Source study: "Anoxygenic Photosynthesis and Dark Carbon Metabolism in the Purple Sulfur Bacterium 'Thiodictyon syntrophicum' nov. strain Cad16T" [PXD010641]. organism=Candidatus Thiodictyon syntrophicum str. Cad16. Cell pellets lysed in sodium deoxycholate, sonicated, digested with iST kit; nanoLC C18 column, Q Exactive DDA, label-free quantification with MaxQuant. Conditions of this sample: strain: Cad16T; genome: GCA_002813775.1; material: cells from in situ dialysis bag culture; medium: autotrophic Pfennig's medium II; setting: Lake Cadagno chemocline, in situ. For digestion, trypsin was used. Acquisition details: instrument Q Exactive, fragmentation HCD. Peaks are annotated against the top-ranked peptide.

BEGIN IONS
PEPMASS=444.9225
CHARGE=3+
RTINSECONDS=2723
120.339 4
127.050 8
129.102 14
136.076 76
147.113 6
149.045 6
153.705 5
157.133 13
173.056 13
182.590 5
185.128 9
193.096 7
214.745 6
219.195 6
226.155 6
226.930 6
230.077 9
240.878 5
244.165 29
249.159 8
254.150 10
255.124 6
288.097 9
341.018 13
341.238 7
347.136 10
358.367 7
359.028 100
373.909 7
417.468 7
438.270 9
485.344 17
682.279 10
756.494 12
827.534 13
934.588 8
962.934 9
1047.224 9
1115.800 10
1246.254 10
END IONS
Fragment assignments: 147.113 -> y1 +K, 244.165 -> y2 +P, 485.344 -> y4 +IK, 756.494 -> y7 +GTI, 827.534 -> y8 +A, 173.056 -> b2 +DG, 230.077 -> b3 +G, 129.102 -> y1-H2O, 226.155 -> y2-H2O, 341.238 -> y6-H2O 2+, 136.076 -> imm Y
Best match: DGGYIAGTIIKPK
Conf.: 99%
Formula: C61H101N15O18
Calculated mass: 1331.7449 Da
Mass error: +0.6 ppm
Cleavages seen: 7 of 12
Protein match: Ribulose bisphosphate carboxylase (cbbM, H9ZYN0)
Neutral mass: 1331.746 Da
Residues whose order the peaks leave open: D1-G2, Y4-I5, G7-I9, I10-K11